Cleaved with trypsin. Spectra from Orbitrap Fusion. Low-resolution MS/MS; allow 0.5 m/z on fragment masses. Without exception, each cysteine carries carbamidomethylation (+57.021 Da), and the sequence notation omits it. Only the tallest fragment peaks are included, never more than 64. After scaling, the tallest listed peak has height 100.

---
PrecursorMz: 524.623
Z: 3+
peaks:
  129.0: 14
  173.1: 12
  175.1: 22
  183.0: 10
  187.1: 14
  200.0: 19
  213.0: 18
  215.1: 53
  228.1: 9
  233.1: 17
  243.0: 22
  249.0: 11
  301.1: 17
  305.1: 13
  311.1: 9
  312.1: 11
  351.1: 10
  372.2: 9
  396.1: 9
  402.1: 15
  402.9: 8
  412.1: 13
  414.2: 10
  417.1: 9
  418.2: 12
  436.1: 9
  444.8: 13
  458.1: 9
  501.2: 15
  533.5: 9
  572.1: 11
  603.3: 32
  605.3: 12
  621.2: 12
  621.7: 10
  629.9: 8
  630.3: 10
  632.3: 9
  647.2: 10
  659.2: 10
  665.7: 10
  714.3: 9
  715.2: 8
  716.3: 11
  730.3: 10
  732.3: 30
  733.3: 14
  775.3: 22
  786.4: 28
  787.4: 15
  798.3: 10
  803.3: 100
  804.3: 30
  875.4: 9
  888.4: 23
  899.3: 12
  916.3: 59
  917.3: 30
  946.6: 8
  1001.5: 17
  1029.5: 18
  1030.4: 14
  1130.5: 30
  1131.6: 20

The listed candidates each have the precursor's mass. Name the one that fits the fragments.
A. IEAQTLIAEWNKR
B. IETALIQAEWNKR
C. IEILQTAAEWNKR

The answer is A.

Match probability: 99%
Marked peaks: 175.1 (y1), 215.1 (a2), 243.0 (b2), 402.1 (y6(2+)), 417.1 (y3), 603.3 (y4), 629.9 (y10(2+)), 665.7 (y11(2+)), 714.3 (y5-H2O), 730.3 (y12(2+)), 732.3 (y5), 733.3 (y5 isotope), 803.3 (y6), 804.3 (y6 isotope), 916.3 (y7), 917.3 (y7 isotope), 1029.5 (y8), 1030.4 (y8 isotope), 1130.5 (y9), 1131.6 (y9 isotope)